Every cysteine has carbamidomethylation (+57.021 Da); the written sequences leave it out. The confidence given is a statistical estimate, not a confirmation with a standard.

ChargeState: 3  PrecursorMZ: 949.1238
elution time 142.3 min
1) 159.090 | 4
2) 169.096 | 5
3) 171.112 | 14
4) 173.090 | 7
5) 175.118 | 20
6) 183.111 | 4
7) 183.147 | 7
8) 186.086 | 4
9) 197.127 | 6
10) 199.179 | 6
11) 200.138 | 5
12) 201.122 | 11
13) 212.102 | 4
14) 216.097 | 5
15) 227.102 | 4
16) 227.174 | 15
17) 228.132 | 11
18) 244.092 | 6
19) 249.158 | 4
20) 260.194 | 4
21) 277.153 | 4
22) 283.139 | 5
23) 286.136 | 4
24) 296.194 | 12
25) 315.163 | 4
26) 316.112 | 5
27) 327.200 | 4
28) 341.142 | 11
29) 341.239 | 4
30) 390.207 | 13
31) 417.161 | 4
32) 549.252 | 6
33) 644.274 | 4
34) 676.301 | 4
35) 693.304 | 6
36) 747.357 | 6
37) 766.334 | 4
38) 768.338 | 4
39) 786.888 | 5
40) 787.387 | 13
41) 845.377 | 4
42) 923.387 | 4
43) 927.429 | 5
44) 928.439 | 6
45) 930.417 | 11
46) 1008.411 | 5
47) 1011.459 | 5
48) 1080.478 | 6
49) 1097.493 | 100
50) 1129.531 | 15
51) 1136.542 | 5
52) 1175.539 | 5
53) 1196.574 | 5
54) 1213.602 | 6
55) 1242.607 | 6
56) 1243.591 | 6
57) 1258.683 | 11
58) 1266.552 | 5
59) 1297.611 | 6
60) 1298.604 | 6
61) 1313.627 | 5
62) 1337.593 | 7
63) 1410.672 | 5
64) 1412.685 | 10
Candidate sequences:
#1 TAEDYLGEEVTGAVITVPAYFNDSQR (0.90)
Calculated mass: 2844.3454 Da
Mass error: +1.5 ppm
Labelled peaks:
173.09,b2
175.12,y1
228.13,int(GAV)
316.11,int(AED)
390.21,y3
417.16,b4
549.25,y9^2
693.30,b6
766.33,y6
1008.41,b9
1080.48,y9-NH3
1097.49,y9
1196.57,y10
1297.61,y11
1298.60,y11 isotope
1410.67,y12

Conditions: For digestion, trypsin was used. Run on Q Exactive.